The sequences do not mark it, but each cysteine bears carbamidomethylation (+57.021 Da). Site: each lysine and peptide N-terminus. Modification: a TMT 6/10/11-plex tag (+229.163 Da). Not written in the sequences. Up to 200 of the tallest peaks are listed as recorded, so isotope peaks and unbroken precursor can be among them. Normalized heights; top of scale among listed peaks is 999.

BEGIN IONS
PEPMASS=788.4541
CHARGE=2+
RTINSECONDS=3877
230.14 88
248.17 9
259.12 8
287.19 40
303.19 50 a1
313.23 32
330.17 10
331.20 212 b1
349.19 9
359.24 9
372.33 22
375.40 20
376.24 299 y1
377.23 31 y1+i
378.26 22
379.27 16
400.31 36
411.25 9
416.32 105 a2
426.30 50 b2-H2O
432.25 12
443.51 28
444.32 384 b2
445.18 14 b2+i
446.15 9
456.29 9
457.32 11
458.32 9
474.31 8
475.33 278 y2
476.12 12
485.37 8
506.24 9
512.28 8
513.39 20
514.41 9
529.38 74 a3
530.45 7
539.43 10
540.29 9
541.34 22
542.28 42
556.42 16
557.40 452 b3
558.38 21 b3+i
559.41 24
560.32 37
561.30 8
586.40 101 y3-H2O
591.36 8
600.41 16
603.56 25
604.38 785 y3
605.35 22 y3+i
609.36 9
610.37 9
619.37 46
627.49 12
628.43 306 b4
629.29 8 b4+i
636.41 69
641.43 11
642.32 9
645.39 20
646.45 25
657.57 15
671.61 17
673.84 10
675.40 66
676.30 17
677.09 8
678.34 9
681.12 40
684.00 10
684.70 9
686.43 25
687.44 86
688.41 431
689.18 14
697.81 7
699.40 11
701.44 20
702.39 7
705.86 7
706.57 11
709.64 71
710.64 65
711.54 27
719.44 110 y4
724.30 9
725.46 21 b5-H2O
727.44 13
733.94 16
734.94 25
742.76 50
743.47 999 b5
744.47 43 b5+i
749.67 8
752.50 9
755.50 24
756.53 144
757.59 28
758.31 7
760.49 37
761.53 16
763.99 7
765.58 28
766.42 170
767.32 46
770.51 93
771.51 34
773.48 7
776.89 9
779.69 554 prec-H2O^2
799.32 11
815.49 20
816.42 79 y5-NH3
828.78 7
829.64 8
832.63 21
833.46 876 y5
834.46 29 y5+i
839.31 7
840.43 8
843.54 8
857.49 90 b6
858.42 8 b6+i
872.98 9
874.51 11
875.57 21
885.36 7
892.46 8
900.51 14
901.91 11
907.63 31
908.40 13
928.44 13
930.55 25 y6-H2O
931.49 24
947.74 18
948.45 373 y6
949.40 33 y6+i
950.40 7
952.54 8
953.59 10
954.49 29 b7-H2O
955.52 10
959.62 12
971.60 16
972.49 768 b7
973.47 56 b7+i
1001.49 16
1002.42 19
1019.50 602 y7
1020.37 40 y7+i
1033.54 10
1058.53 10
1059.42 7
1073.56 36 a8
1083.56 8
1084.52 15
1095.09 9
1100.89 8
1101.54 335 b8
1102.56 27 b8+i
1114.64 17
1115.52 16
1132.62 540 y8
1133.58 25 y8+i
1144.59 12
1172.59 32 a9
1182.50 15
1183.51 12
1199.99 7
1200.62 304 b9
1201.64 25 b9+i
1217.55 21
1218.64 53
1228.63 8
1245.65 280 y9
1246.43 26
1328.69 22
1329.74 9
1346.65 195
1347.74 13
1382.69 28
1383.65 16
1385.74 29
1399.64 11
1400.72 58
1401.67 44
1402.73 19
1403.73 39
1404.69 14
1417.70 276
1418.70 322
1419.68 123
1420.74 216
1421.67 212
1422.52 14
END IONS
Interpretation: TILADNDEVK
Confidence in the match: almost certain
Modifications: only the fixed ones; Explained intensity: 66%; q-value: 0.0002; Organism: Homo sapiens; Order not fixed by the main ion series: none

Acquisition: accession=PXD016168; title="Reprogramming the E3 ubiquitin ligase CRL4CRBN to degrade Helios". In terms of species, the sample is from Homo sapiens. Conditions of this sample: run type: fraction series; strain: Jurkat; material: cells; health: T-cell acute lymphoblastic leukemia cell line; time: 4 hours; tmt channels: vehicle (DMSO) x3, ALV1 1 µM, ALV2 1 µM; fraction: 5. The proteins underwent trypsin digestion. Run on Orbitrap Fusion Lumos, fragmented with CID. Fragments were measured at unit resolution, so match them within 0.5 m/z.